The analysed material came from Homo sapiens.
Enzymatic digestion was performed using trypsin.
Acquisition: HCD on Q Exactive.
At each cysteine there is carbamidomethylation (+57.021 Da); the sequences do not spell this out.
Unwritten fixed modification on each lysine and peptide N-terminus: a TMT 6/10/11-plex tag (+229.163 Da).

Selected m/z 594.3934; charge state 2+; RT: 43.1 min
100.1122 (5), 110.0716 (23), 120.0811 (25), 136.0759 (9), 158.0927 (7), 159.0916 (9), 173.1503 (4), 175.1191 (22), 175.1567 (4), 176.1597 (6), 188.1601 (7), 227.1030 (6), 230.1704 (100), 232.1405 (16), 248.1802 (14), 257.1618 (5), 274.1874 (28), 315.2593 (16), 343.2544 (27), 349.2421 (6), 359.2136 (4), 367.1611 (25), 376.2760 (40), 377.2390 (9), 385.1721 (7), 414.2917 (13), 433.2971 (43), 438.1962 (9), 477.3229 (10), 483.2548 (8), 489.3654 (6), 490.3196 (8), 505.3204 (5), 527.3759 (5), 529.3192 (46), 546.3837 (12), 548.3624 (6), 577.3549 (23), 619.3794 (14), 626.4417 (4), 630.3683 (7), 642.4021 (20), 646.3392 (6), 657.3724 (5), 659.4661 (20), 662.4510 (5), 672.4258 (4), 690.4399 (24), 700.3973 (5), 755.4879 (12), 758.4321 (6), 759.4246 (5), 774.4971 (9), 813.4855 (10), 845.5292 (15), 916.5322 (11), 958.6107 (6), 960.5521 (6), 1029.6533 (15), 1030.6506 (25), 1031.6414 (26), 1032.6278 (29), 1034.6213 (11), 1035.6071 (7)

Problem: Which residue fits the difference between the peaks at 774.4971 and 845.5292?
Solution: The gap comes to 71.0321. The residue that fits is alanine (A), residue mass 71.0371.

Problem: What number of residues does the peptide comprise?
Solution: Residue count: 7.

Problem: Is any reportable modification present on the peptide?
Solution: No, none.

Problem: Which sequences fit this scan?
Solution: LADLLGK
Confidence in the match: secure

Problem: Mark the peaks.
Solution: tag ion at 230.1704, a1 at 315.2593, b1 at 343.2544, y1 at 376.2760, b2 at 414.2917, y2 at 433.2971, b3 at 529.3192, y3 at 546.3837, b4 at 642.4021, y4 at 659.4661, b5 at 755.4879, y5 at 774.4971, y6 at 845.5292
Probable second peptide in the scan: FLSLPEVR [z=2] - y1 at 175.1191, y2 at 274.1874, b2 at 490.3196, b3 at 577.3549, b4 at 690.4399, y6 at 700.3973, y7 at 813.4855, b6 at 916.5322